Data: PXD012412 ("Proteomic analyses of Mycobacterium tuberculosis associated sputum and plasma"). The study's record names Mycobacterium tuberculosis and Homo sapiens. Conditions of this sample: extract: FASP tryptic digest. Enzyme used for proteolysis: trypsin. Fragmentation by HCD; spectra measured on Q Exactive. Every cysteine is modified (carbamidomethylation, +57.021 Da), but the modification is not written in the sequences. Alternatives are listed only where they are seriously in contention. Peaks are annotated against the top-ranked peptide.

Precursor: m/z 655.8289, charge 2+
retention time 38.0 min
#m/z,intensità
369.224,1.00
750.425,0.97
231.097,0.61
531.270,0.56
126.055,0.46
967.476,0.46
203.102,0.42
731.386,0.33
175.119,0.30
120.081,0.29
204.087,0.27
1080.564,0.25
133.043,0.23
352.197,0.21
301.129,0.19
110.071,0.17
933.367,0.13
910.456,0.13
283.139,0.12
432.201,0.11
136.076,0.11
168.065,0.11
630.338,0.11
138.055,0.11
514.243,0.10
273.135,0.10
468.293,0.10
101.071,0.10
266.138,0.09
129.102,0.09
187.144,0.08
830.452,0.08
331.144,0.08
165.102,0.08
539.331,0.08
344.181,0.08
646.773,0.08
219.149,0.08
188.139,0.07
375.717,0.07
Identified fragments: y1 = 175.119 | y3 = 369.224 | y4 = 468.293 | y5 = 539.331 | y7 = 750.425 | y7++ = 375.717 | y8 = 910.456 | y9 = 967.476 | y10 = 1080.564 | b2 = 231.097 | b3 = 344.181 | y3-NH3 = 352.197 | a2 = 203.102 | PNA internal = 283.139 | LGC internal = 331.144 | imm(C(cam)) = 133.043
Proposed peptide: TELGCPNAVPPR - almost certain
PTMs: only the fixed ones
Chemical formula: C55H91N17O18S
Theoretical neutral mass: 1309.6449 Da
Cleavages seen: 8 of 11
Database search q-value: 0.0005
Observed mass: 1309.643 Da
Cleavage: one end was not made by the enzyme